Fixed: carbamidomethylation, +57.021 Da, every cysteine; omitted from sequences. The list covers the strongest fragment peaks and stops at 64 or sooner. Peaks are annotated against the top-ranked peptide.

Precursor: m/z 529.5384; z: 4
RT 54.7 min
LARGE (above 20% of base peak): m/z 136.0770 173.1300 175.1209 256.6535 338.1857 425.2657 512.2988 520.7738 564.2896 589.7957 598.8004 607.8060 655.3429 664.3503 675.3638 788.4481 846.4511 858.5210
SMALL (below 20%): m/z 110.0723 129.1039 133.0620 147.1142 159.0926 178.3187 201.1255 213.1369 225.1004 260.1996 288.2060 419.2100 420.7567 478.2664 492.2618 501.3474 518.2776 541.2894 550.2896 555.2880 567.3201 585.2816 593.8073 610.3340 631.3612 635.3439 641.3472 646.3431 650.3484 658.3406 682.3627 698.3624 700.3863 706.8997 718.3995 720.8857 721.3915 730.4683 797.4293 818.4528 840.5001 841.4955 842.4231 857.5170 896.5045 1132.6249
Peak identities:
175.12  y1 +R
288.21  y2 +L
425.27  y3 +H
213.14  y3^2
512.30  y4 +S
256.65  y4^2
675.36  y5 +Y
338.19  y5^2
788.45  y6 +L
1132.62  y10
635.34  y11^2 +H
419.21  b3 +DRF
518.28  b4 +V
631.36  b5 +L
718.40  b6 +S
846.45  b8 +AG
492.26  b9^2 +H
520.77  b10^2 +G
564.29  b11^2 +S
607.81  b12^2 +S
664.35  b13^2 +L
720.89  b14^2 +L
658.34  y5-NH3
700.39  b6-H2O
555.29  b11-H2O^2
598.80  b12-H2O^2
655.34  b13-H2O^2
173.13  int(LS-CO)
201.13  int(LS)
225.10  int(SH)
110.07  immonium H
136.08  immonium Y
721.39  b14^2 isotope
Assignment: DRFVLSAGHGSSLLYSHLR - 0.99
Modifications: none | Chemical formula: C94H147N29O27 | Calculated monoisotopic mass: 2114.1021 Da | Matched intensity: 75% | Cleavages seen: 15 of 18 | Precursor neutral mass: 2114.124 Da | Order not fixed by the main ion series: D1-F3, A7-G8

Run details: Proteins were proteolysed with trypsin. Instrument and fragmentation method: Orbitrap Fusion Lumos, HCD.